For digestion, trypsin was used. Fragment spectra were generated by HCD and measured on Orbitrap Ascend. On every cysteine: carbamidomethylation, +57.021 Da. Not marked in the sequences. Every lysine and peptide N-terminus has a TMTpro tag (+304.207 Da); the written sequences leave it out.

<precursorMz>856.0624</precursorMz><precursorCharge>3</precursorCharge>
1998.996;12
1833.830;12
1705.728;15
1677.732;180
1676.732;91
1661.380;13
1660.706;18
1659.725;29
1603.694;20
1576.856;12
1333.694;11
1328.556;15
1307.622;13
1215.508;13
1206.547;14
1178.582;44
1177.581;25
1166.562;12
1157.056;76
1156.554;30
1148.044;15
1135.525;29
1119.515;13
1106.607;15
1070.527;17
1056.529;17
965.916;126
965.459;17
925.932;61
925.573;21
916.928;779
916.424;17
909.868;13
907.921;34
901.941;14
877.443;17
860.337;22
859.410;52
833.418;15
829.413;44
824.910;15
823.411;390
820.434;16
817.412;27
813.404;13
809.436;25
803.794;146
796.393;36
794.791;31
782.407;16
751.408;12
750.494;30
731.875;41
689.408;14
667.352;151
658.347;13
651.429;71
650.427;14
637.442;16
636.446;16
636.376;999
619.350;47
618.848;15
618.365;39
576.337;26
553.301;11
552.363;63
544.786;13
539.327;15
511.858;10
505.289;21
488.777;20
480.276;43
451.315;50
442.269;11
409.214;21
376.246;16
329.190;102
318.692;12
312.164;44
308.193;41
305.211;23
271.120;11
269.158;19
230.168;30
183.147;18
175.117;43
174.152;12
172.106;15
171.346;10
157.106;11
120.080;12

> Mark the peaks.
157.11 -> y1-H2O, 175.12 -> y1, 305.21 -> whole tag, 308.19 -> internal PPL, 312.16 -> y3-NH3, 318.69 -> y6^2+, 329.19 -> y3, 376.25 -> b1, 442.27 -> y4, 488.78 -> b6^2+, 505.29 -> b2, 539.33 -> y5, 544.79 -> b7-NH3^2+, 553.30 -> b7^2+, 619.35 -> y6-NH3, 636.38 -> y6, 658.35 -> b9-H2O^2+, 667.35 -> b9^2+, 689.41 -> b4, 731.88 -> b10^2+, 751.41 -> y7, 796.39 -> b11^2+, 820.43 -> y8-H3PO4, 823.41 -> p-H3PO4^3+, 824.91 -> b12^2+, 859.41 -> b13-H3PO4^2+, 877.44 -> y9-H3PO4, 916.93 -> b14-H3PO4^2+, 965.46 -> b15-H3PO4^2+, 965.92 -> b14^2+, 1070.53 -> b17-H3PO4^2+, 1119.52 -> b17^2+, 1135.53 -> y11-H3PO4, 1215.51 -> y11-H2O, 1333.69 -> b9

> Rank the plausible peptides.
AEALMRELDEEGS(+79.97)DPPLPGR, probability 90%